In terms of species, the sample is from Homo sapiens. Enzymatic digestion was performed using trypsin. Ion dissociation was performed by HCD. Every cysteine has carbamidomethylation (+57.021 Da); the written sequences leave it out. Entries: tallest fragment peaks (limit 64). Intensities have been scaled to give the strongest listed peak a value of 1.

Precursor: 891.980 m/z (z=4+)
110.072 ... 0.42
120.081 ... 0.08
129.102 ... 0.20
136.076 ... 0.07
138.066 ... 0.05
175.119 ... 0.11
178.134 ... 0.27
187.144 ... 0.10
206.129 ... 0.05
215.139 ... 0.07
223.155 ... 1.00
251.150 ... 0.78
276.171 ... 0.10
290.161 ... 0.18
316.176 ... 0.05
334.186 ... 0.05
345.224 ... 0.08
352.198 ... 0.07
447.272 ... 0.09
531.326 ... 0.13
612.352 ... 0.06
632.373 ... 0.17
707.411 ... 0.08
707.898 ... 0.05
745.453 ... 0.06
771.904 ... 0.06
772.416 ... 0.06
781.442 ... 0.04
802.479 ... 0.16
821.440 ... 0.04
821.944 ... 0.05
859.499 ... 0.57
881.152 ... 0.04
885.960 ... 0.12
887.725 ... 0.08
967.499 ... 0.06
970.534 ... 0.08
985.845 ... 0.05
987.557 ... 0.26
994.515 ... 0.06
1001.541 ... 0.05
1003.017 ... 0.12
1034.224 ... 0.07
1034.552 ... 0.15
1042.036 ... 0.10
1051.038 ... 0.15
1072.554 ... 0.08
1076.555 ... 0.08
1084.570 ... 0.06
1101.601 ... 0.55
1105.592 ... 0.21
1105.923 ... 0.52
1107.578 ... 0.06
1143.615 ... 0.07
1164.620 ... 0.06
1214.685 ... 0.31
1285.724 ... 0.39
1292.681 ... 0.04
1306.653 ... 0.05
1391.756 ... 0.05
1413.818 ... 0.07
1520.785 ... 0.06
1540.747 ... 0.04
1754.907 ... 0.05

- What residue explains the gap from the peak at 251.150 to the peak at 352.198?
  gap=101.048; residue=threonine (T); residue mass=101.048

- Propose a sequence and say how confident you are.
  HITIFSPEGRLYQVEYAFKAINQGGLTSVAVR (very strong)

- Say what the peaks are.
  a2 = 223.155, b2 = 251.150, y9 = 859.499, y11 = 1101.601, y30+++ M+1 = 1105.923, immonium H = 110.072, y13 = 1285.724, y12 = 1214.685, y10 = 987.557, y30+++ = 1105.592, y6 = 632.373, y8 = 802.479, y5 = 531.326, b17++ = 1003.017, b15++ = 885.960, y1 = 175.119, internal FK = 276.171, internal IT-CO = 187.144, b4-H2O = 447.272, y10-NH3 = 970.534, y14++ = 707.411, immonium F = 120.081, b18++ = 1076.555, p-NH3++++ = 887.725, y3 = 345.224, internal IT = 215.139, immonium Y = 136.076, b3 = 352.198, y14 = 1413.818, y7 = 745.453, y11-NH3 = 1084.570, b16++ = 967.499, b13++ = 771.904, b5 = 612.352, b3-H2O = 334.186, b14++ M+1 = 821.944, b14++ = 821.440

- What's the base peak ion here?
  Assignment for m/z 223.155: a2, i.e. the first 2 residues (HI), charge 1+, minus CO.

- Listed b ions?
  b2, b3, b5, b13, b14, b15, b16, b17 and b18.

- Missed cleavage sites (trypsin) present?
  2, on the C-terminal side of R10 and K19.